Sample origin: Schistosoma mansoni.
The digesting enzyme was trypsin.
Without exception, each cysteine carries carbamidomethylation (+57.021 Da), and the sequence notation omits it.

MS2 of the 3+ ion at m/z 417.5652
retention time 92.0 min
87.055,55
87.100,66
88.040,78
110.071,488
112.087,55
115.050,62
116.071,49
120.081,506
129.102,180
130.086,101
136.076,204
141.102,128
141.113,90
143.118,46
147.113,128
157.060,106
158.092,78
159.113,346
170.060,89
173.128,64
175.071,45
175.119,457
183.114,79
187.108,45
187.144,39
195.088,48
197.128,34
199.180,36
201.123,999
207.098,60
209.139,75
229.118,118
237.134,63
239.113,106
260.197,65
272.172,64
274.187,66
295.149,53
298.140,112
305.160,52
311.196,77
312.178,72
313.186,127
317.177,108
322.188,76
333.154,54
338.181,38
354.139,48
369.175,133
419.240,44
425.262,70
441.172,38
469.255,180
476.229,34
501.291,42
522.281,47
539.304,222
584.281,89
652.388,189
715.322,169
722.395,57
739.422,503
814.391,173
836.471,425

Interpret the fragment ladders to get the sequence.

From precursor m/z 417.5652 and charge 3+, the neutral mass comes to 1249.674 Da.

y series from the C-terminal end, starting value H2O + H+ (19.018):
y1 175.119: +156.101 = R
y2 312.178: +137.059 = H
y3 425.262: +113.084 = L/I
y4 539.304: +114.042 = N
y5 652.388: +113.084 = L/I
y6 739.422: +87.034 = S
y7 836.471: +97.049 = P
How far from the last y ion to MH+? 414.21 = an unresolved gap

Partial sequence: [414.21 Da]PSLNLHR. L stands for leucine or isoleucine, which have the same mass.

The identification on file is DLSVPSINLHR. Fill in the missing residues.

DLSV weighs 414.211, for the gap of 414.21.
Whole peptide: calculated 1249.678 Da, measured 1249.674.

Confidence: 0.99
Peak assignments: immonium N = 87.055, a1 = 88.040, immonium H = 110.071, immonium R-NH3 = 112.087, y1-NH3 = 158.092, internal SV-CO = 159.113, y1 = 175.119, internal SV = 187.108, internal VP = 197.128, a2 = 201.123, b2 = 229.118, y2-NH3 = 295.149, b3-H2O = 298.140, y2 = 312.178, y3 = 425.262, y4-NH3 = 522.281, y4 = 539.304, y5 = 652.388, y6-NH3 = 722.395, y6 = 739.422, y7 = 836.471